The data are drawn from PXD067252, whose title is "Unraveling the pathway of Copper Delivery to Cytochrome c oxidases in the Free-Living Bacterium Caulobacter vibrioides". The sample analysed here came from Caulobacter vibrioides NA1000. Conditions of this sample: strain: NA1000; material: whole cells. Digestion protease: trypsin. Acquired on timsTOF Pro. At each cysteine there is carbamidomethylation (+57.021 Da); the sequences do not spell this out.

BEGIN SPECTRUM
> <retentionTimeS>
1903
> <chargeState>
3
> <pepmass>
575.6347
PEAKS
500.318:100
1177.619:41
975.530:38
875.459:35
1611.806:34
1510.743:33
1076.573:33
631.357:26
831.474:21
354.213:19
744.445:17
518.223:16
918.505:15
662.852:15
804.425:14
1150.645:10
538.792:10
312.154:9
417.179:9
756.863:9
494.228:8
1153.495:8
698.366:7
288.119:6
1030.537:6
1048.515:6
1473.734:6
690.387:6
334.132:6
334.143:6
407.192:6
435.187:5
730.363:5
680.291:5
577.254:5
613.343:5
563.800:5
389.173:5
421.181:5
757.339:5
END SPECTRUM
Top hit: LTDAFTTGSSIMPQKK (99%)
Modifications: none; Precursor error: +0.5 ppm; Matched intensity: 70%; Cleavages seen: 12 of 15; Source protein: Argininosuccinate lyase (argH, Q9A683); Protein positions: 266-281; Taxon: Caulobacter vibrioides; Measured neutral mass: 1723.882 Da
Peak annotations:
y4+	500.318
y5+	631.357
y6+	744.445
y7+	831.474
y8+	918.505
y9+	975.530
y10+	1076.573
y10++	538.792
y11+	1177.619
y12++	662.852
y13++	698.366
y14+	1510.743
y15+	1611.806
b3-H2O+	312.154
int TDA	288.119
int PQK	354.213
int FTTG	407.192
int TDAF	435.187